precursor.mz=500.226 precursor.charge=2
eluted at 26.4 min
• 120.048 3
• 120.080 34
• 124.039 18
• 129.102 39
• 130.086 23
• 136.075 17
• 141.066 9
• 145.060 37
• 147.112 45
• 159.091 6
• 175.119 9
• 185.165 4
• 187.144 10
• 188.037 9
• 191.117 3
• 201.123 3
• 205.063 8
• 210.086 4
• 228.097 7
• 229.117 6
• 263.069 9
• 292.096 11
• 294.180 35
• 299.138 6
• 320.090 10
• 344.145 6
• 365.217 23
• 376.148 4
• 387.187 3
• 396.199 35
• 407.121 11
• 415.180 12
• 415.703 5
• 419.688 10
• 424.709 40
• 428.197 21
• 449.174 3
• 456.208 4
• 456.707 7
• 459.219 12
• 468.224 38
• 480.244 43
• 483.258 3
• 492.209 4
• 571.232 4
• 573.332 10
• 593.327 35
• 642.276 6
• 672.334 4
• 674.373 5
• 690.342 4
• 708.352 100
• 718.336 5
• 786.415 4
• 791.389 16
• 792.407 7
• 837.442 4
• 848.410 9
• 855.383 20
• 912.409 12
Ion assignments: y1 (147.112), y2 (294.180), y3 (365.217), y4 (480.244), y5 (593.327), y6 (708.352), y7 (855.383), y7++ (428.197), y8 (912.409), y8++ (456.707), b2 (145.060), b3 (292.096), b4 (407.121), y1-H2O (129.102), y1-NH3 (130.086), y6-H2O (690.342), y7-CH4SO (791.389), y7-CH4SO++ (396.199), y7-NH3++ (419.688), y8-CH4SO (848.410), y8-CH4SO++ (424.709), b3-CH4SO (228.097), b5-CH4SO (456.208), b6-CH4SO (571.232), parent-CH4SO++ (468.224), internal DL-CO (201.123), internal GM(ox) (205.063), internal DL (229.117), internal M(ox)D (263.069), internal GM(ox)D (320.090), internal DLD (344.145), internal DLDA (415.180), imm F (120.080)
Candidates, best first:
- SGM(ox)DLDAFK [almost certain]
Mods: oxidation on M3; Elemental formula: C42H66N10O16S; Theoretical neutral mass: 998.4379 Da; Cleavages seen: 8 of 8; Order taken from the database: none

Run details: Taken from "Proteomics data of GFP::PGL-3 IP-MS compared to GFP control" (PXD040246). The specimen is from Caenorhabditis elegans. The sample: material: embryos; treatment: heat stress (26 °C); extract: GFP-Trap immunoprecipitation. The protein sample was treated with trypsin for digestion. Precursors were fragmented using HCD; instrument: Orbitrap Exploris 480.